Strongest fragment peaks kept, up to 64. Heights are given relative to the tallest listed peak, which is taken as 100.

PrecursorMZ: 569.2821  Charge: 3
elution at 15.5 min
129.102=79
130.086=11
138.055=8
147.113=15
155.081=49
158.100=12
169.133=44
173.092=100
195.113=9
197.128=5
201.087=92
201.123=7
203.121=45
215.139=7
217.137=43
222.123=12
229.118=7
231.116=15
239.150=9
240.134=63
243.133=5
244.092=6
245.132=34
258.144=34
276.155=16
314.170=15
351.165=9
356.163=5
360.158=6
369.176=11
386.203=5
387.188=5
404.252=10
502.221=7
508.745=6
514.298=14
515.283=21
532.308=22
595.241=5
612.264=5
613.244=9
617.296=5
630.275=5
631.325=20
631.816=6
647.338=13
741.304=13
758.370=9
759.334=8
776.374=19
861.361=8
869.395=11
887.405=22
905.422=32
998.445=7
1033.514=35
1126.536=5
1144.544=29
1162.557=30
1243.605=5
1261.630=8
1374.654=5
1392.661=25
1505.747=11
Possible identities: {"AEIMVEKEEDQKEK": "very strong"}
Modifications: none
Calculated mass: 1704.8240 Da
Error: +0.3 ppm
Explained intensity: 74%
Bonds covered: 12 of 13
Protein: DNA-directed RNA polymerase subunit alpha (rpoA, A0A0B6AEF3)
Taxon: Priestia megaterium
Precursor neutral mass: 1704.824 Da
Order taken from the database: A1-E2
Fragment annotation: 129.102 [y1-H2O]; 130.086 [y1-NH3]; 147.113 [y1]; 173.092 [a2]; 201.087 [b2]; 201.123 [internal VE-CO]; 203.121 [internal MV-CO]; 215.139 [internal EI-CO]; 217.137 [internal IM-CO]; 229.118 [internal VE]; 231.116 [internal MV]; 243.133 [internal EI]; 244.092 [internal DQ]; 245.132 [internal IM]; 258.144 [y2-H2O]; 276.155 [y2]; 314.170 [b3]; 360.158 [internal MVE]; 369.176 [internal EKE-H2O]; 386.203 [internal QKE]; 387.188 [internal EKE]; 404.252 [y3]; 508.745 [y8-NH3^2]; 514.298 [y4-H2O]; 515.283 [y4-NH3]; 532.308 [y4]; 631.325 [y10^2]; 647.338 [y5]; 758.370 [y6-H2O]; 776.374 [y6]; 887.405 [y7-H2O]; 905.422 [y7]; 1033.514 [y8]; 1144.544 [y9-H2O]; 1162.557 [y9]; 1243.605 [y10-H2O]; 1261.630 [y10]; 1374.654 [y11-H2O]; 1392.661 [y11]; 1505.747 [y12]

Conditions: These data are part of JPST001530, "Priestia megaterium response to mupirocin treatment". Species sampled: Priestia megaterium NBRC 15308 = ATCC 14581. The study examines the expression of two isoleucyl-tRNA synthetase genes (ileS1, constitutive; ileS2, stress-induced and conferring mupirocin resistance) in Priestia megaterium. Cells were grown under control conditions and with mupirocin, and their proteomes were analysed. The sample: strain: NBRC 15308 (ATCC 14581). The digestion used trypsin. Acquisition was done on Q Exactive.